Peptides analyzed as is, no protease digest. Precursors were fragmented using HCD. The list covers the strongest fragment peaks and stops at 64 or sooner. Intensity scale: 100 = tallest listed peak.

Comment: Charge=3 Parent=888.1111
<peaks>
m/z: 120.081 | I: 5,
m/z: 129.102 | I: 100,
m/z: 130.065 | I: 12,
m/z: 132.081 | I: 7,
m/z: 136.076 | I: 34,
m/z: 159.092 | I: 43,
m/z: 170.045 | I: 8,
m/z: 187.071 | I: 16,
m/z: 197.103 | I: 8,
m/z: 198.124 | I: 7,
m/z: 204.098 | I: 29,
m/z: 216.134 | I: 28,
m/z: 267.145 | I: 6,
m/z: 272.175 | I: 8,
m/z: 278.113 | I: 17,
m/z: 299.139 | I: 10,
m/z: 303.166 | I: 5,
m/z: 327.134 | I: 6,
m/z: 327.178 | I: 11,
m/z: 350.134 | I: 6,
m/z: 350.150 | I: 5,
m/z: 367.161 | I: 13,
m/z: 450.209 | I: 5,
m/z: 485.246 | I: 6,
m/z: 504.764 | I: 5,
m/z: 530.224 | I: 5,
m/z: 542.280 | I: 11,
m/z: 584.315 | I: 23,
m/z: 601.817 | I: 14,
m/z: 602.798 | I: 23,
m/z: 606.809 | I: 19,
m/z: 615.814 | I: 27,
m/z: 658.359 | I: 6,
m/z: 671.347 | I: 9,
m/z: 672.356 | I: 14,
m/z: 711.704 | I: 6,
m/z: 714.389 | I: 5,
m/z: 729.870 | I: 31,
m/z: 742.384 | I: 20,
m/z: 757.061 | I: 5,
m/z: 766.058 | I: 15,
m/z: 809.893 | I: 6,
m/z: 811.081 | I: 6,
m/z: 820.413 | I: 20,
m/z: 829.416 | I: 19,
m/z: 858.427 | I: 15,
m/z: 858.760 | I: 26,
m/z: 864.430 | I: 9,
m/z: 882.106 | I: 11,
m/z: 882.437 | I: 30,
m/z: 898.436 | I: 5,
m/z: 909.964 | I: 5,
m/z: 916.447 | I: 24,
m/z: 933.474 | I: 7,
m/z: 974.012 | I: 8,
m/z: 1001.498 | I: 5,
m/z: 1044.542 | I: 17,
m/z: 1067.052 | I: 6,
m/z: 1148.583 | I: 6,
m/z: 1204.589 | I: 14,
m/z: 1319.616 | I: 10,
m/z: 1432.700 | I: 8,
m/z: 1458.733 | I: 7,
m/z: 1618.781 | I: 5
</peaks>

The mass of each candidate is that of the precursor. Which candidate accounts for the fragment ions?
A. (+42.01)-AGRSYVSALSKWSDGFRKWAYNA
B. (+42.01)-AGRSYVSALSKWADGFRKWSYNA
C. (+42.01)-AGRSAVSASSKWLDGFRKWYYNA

Choice C ((+42.01)-AGRSAVSASSKWLDGFRKWYYNA). Matched fragment ions of the b and y series: 5 for A, 5 for B and 25 for C.

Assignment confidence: confident, 99%
Peaks accounted for: 204.098 is y(2) | 367.161 is y(3) | 530.224 is y(4) | 1204.589 is y(9) | 602.798 is y(9)++ | 1319.616 is y(10) | 1432.700 is y(11) | 1618.781 is y(12) | 809.893 is y(12)++ | 327.178 is b(3) | 485.246 is b(5) | 584.315 is b(6) | 671.347 is b(7) | 742.384 is b(8) | 829.416 is b(9) | 916.447 is b(10) | 1044.542 is b(11) | 615.814 is b(12)++ | 672.356 is b(13)++ | 1458.733 is b(14) | 729.870 is b(14)++ | 909.964 is b(17)++ | 974.012 is b(18)++ | 1067.052 is b(19)++ | 1148.583 is b(20)++ | 187.071 is y(2)-NH3 | 350.134 is y(3)-NH3 | 898.436 is b(10)-H2O | 450.209 is b(10)-NH3++ | 606.809 is b(12)-H2O++ | 714.389 is a(8) | 882.106 is precursor-H2O+++ | 882.437 is precursor-NH3+++ | 198.124 is int(SK-H2O) | 216.134 is int(SK) | 278.113 is int(YN) | 299.139 is int(YY-CO) | 303.166 is int(SSK) | 327.134 is int(YY) | 350.150 is int(WY) | 120.081 is immonium F | 136.076 is immonium Y | 159.092 is immonium W